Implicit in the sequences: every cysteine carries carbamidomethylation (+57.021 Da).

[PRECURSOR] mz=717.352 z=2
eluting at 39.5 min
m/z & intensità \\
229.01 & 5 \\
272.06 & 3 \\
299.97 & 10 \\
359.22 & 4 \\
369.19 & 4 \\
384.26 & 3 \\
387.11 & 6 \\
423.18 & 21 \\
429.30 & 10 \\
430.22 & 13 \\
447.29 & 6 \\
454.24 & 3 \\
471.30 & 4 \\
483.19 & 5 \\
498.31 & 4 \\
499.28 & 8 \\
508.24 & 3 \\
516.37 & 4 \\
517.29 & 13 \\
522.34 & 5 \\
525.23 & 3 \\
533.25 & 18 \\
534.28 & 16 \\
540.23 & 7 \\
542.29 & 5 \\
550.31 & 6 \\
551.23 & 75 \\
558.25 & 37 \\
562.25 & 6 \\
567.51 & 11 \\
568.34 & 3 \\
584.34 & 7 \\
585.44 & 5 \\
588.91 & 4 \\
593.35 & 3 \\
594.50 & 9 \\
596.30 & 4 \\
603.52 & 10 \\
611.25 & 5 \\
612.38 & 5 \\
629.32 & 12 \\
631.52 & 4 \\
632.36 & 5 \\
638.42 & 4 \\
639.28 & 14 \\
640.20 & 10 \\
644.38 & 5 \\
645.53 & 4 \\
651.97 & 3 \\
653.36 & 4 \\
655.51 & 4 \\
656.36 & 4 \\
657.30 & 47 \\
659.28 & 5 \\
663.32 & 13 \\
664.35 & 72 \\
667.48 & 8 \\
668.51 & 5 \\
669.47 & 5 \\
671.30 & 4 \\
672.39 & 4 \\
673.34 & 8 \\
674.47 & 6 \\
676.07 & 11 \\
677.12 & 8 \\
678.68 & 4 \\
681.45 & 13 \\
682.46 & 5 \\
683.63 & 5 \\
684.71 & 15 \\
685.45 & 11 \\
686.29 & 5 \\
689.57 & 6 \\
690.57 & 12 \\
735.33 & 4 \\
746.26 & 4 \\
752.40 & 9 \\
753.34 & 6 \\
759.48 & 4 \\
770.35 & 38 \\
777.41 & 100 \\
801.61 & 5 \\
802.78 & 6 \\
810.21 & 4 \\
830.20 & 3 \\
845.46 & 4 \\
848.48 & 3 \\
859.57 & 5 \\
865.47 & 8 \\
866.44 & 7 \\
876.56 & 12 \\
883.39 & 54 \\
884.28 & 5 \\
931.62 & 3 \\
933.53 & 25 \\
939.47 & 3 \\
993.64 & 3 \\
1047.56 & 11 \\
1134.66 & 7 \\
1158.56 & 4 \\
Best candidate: (fo)-EAASNGVLIQM(ox)EK
Conf.: 0.90
Not ruled out: none found
Observed mass: 1432.689 Da; Order not fixed by the main ion series: E1-A2, E12-K13
Ion assignments: b2 229.01; a3 272.06; a4 359.22; b4-18 369.19; b4 387.11; y3 423.18; b5-18 483.19; y4-18 533.25; b6-18 540.23; y4 551.23; b6 558.25; y11-18(2+) 594.50; y11(2+) 603.52; a7 629.32; b7-18 639.28; b7 657.30; y5 664.35; b8-18 752.40; y6-18 759.48; b8 770.35; y6 777.41; b9-18 865.47; y7 876.56; b9 883.39; b9 13C 884.28; y8 933.53; y9 1047.56; y10 1134.66; b11 1158.56

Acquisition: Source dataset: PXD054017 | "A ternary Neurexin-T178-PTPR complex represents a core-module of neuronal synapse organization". Species in the dataset: Mus musculus and Rattus norvegicus. The sample: material: brain membrane fraction; treatment: affinity purification with anti-NRX1-3; method: Orbitrap Elite, CID top10. Digestion: trypsin. Precursors were fragmented using CID. MS2 resolution: low (0.5 m/z tolerance).